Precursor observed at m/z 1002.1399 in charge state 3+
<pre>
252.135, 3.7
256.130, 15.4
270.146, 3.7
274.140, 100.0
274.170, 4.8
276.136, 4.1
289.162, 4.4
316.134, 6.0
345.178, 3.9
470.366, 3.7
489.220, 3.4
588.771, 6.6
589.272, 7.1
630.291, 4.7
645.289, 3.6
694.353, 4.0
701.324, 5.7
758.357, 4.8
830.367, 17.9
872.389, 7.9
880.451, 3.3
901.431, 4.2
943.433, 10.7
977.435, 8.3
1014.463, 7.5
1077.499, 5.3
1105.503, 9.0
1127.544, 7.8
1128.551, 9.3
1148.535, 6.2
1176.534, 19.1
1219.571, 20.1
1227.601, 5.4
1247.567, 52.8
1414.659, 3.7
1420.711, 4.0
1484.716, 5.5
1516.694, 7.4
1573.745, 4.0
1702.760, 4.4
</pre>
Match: SQREEAEFQAAPTAGEKQPAM[+15.9949]SLEGAPAS
Estimated probability: 0.90
PTMs: oxidation on M21; Molecular formula: C125H198N36O48S; Bonds covered: 13 of 28; Protein: Small ribosomal subunit protein uS2 (rpsB, A0A0K2GB56); Residues the ladder does not order: S1-E5, P12-A14, K17-G25, A28-S29
Assignments: 274.140 -> y3, 345.178 -> y4, 630.291 -> b5, 701.324 -> b6, 830.367 -> b7, 977.435 -> b8, 489.220 -> b8^2, 1105.503 -> b9, 1176.534 -> b10, 588.771 -> b10^2, 1247.567 -> b11, 1516.694 -> b14, 1573.745 -> b15, 1702.760 -> b16, 1414.659 -> b27^2, 256.130 -> y3-H2O, 1077.499 -> a9, 1148.535 -> a10, 1219.571 -> a11, 252.135 -> int(APT-H2O), 270.146 -> int(APT), 276.136 -> int(FQ), 316.134 -> int(PAM[+15.9949]), 645.289 -> int(PAM[+15.9949]SLE), 589.272 -> b10^2 isotope
Apparently also in the isolation window: TLSTQSSAVLAAGGPEQDGGR (2+), giving 289.162 -> y3, 872.389 -> y9, 1014.463 -> y11, 1127.544 -> y12

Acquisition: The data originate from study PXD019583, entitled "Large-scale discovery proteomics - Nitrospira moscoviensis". Source species: Nitrospira moscoviensis. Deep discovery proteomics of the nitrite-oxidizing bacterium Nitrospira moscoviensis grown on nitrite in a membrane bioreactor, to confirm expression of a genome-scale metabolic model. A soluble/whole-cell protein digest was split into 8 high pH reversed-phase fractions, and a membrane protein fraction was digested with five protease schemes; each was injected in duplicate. Sample details: strain: M-1; genome: NZ_CP011801.1; material: cells; medium: NOB mineral salts medium with nitrite; setting: membrane bioreactor, steady state; extract: membrane protein fraction (DDM solubilised). The sample was digested using trypsin. Run on Q Exactive.